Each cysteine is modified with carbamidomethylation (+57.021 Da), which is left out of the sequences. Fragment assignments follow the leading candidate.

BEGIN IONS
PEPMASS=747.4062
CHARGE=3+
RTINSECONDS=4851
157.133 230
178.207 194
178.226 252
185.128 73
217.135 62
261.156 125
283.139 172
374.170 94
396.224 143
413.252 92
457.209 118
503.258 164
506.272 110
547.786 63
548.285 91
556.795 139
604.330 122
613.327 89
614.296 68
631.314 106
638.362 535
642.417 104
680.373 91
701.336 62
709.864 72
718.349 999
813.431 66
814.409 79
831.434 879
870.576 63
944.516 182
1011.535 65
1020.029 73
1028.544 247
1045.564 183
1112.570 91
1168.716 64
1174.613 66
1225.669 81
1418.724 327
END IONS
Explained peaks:
y7: 718.349
y8: 831.434
internal-PGQLK[GG]: 638.362
y13: 1418.724
y18++: 1028.544
a2: 157.133
y10: 1045.564
y9: 944.516
internal-PGQ: 283.139
y5: 503.258
internal-LPGQ: 396.224
y3: 261.156
y6: 631.314
internal-PFE: 374.170
y8-NH3: 814.409
y18-NH3++: 1020.029
b2: 185.128
y13++: 709.864
y6-NH3: 614.296
y11: 1174.613
Peptide call: ALPGQLK[GG]PFETLLSQNQGGK
Est. probability: 0.99
Mods: a diglycine remnant of ubiquitin on K7
Chemical formula: C99H162N28O31
Error: +0.3 ppm
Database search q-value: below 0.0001
Source protein: Glutathione S-transferase P (GSTP1, P09211)
Species: Homo sapiens
Residues the ladder does not order: A1-L2, P3-K7, P8-F9, N16-Q17, G18-K20

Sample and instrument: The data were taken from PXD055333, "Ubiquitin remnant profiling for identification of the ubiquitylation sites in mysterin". This one is from Homo sapiens. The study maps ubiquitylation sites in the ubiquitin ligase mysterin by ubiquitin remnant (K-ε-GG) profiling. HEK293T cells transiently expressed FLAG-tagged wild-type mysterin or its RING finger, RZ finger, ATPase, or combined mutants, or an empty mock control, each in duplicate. Conditions of this sample: strain: HEK293T; material: cells; genotype: mysterin RZ finger mutant (H4509A) overexpression; extract: K-ε-GG ubiquitin remnant peptide enrichment. The protein sample was treated with trypsin for digestion. The mass spectrometer used was Orbitrap Fusion Lumos, with HCD as the fragmentation method.